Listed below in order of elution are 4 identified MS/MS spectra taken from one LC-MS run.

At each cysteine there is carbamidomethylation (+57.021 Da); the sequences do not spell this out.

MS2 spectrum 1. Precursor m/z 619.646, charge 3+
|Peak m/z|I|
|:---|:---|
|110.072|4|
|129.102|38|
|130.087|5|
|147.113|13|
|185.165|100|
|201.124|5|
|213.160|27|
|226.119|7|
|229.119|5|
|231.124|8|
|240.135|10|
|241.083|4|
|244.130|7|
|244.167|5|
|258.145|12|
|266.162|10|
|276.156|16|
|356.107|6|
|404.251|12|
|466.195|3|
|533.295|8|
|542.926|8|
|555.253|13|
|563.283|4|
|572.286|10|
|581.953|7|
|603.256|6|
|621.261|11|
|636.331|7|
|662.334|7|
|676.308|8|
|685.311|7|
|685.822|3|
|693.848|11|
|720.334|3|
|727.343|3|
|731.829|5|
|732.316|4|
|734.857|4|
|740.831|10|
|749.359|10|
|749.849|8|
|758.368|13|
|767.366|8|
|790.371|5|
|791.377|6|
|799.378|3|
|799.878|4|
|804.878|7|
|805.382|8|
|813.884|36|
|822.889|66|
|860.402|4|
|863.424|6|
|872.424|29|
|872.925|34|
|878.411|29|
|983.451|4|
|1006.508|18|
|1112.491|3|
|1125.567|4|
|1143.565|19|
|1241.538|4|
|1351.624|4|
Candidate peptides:
* LVEEDKHKSEEEKEK	0.99
Modified residues: none
Matched intensity: 77%
Protein: GTPase IMAP family member 7 (GIMAP7, Q8NHV1)
Annotation:
185.165	a2
822.889	y13^2+
129.102	y1-H2O
813.884	y13-H2O^2+
872.925	y14^2+ isotope
878.411	y7
872.424	y14^2+
213.160	b2
1143.565	y9
1006.508	y8
276.156	y2
758.368	y12^2+
147.113	y1
258.145	y2-H2O
404.251	y3
693.848	y11^2+
266.162	int(KH)
749.359	y12-H2O^2+
572.286	y9^2+
749.849	y12-NH3^2+
533.295	y4
581.953	y14^3+
636.331	y10^2+
244.130	int(DK)
662.334	y5
863.424	y14-H2O^2+
791.377	y6
229.119	int(VE)
130.087	y1-NH3
201.124	int(VE-CO)
110.072	imm(H)
860.402	y7-H2O
563.283	y9-H2O^2+
727.343	b12^2+

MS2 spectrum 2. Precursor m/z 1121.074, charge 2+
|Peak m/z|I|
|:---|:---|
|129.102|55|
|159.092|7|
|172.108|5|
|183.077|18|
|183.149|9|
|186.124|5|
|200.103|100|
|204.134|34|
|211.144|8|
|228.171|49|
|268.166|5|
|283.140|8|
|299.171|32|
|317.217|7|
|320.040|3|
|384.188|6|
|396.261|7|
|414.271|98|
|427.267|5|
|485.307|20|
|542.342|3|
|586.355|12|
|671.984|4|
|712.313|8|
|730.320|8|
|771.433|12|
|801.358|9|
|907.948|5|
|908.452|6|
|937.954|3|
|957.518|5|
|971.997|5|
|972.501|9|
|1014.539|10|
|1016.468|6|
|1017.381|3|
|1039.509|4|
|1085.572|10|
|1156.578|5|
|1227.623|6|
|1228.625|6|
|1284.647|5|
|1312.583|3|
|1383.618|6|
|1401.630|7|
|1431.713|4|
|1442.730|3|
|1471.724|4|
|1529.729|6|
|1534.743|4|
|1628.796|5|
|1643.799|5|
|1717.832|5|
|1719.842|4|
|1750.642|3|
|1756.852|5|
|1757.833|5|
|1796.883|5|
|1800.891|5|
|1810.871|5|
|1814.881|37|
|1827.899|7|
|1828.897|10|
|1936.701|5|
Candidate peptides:
* AQVKPGQTCSVAGWGQTAPLGK	0.99
Modified residues: only the fixed ones
Matched intensity: 86%
Protein: Granzyme B (GZMB, P10144)
Annotation:
200.103	b2
414.271	y4
129.102	y1-H2O
228.171	int(VK)
1814.881	y18
204.134	y2
299.171	b3
485.307	y5
183.077	b2-NH3
771.433	y8
586.355	y6
1014.539	y10
1085.572	y11
1828.897	b18 isotope
972.501	y19^2+ isotope
183.149	int(PL-CO)
283.140	int(PGQ)
211.144	int(PL)
1827.899	b18
159.092	imm(W)
317.217	y3
396.261	y4-H2O
908.452	y18^2+ isotope
1228.625	b12 isotope
384.188	int(PGQT)
1227.623	b12
1156.578	b11
1284.647	b13
971.997	y19^2+
1796.883	y18-H2O
1756.852	b17
186.124	y2-H2O
957.518	y9
172.108	a2
427.267	b4
1717.832	y17
907.948	y18^2+
1810.871	b18-NH3
1643.799	y16-NH3
268.166	int(PLG)
1431.713	y14
1039.509	b10-H2O

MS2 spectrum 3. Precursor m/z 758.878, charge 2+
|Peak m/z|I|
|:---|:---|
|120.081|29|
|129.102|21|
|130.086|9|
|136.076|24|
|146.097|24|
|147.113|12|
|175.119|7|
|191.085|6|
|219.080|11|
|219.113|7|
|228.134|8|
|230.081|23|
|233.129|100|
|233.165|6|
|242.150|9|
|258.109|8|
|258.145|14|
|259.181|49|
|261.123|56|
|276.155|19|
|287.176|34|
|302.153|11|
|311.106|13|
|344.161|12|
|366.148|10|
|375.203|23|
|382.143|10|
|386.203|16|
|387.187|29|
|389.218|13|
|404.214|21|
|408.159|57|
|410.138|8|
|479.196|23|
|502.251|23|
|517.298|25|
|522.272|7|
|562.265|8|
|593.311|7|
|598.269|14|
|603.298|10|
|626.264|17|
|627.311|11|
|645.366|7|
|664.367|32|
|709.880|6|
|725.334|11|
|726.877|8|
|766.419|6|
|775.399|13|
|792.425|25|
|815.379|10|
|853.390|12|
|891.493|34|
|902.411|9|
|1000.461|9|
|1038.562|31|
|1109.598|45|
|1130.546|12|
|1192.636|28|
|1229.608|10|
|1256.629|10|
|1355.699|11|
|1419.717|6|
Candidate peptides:
* PYM[Oxidation]AFVQFLQEK	0.99
Modified residues: oxidation on M3
Matched intensity: 76%
Protein: Granzyme H (GZMH, P20718)
Annotation:
233.129	a2
408.159	b3
261.123	b2
1109.598	y9
891.493	y7
664.367	y5
1038.562	y8
120.081	imm(F)
387.187	y3-NH3
1192.636	y10-CH4SO
792.425	y6
517.298	y4
136.076	imm(Y)
375.203	int(FVQ)
479.196	b4
129.102	y1-H2O
404.214	y3
276.155	y2
626.264	b5
386.203	y3-H2O
258.145	y2-H2O
598.269	a5
311.106	int(YM[Oxidation])
389.218	int(QFL)
775.399	y6-NH3
147.113	y1
344.161	b3-CH4SO
853.390	b7
1355.699	y11-CH4SO
219.080	int(M[Oxidation]A)
725.334	b6
1256.629	y10
382.143	int(YM[Oxidation]A)
366.148	int(M[Oxidation]AF)
242.150	int(LQ)
130.086	y1-NH3
1000.461	b8
562.265	b5-CH4SO
228.134	int(VQ)
258.109	int(QE)
726.877	precursor-CH4SO^2+
522.272	int(FVQF)
219.113	int(AF)
191.085	int(M[Oxidation]A-CO)

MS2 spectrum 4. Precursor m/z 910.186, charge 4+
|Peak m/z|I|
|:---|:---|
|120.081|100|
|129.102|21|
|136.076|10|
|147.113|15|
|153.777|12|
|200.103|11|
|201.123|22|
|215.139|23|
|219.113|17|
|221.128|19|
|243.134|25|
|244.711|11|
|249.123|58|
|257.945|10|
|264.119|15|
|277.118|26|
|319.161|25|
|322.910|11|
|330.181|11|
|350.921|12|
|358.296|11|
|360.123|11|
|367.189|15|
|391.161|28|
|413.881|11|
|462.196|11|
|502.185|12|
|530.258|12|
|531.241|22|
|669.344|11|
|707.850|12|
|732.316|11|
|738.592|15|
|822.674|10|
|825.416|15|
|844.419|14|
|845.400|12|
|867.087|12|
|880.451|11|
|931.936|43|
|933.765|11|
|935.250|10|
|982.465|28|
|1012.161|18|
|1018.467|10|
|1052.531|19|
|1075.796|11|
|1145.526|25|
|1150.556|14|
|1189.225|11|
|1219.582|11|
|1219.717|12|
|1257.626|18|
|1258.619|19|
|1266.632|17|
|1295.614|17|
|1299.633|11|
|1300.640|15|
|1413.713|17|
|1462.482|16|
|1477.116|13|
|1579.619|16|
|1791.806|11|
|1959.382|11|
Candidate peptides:
* FENAAAGNKPEAVEVTFADFDGVLYHISNPN[Deamidated]GDK	0.95
Modified residues: deamidation on N31
Matched intensity: 52%
Protein: Actin-related protein 2/3 complex subunit 2 (ARPC2, O15144)
Annotation:
120.081	imm(F)
249.123	a2
931.936	y17^2+
982.465	y9
391.161	b3
277.118	b2
319.161	y3
1145.526	y10
201.123	int(VT)
531.241	y5
129.102	y1-H2O
1258.619	y11
1012.161	y28^3+
219.113	int(FA)
1300.640	b13 isotope
147.113	y1
845.400	y8
707.850	y13^2+
462.196	b4
1299.633	b13
1791.806	y16
200.103	int(AAG)
732.316	y7
1219.582	y22^2+
136.076	imm(Y)

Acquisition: Sample from Homo sapiens. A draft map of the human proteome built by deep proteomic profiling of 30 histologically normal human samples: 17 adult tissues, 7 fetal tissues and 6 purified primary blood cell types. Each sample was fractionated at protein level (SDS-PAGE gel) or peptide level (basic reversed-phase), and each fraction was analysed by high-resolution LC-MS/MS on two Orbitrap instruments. Experimental condition: clinical group: histologically normal; time: adult; material: natural killer cells; extract: SDS-PAGE gel protein fractionation; method: gel fractionation, LTQ Orbitrap Elite; fraction: 17. The peptides result from digestion with trypsin. The technique used to fragment the peptides was HCD.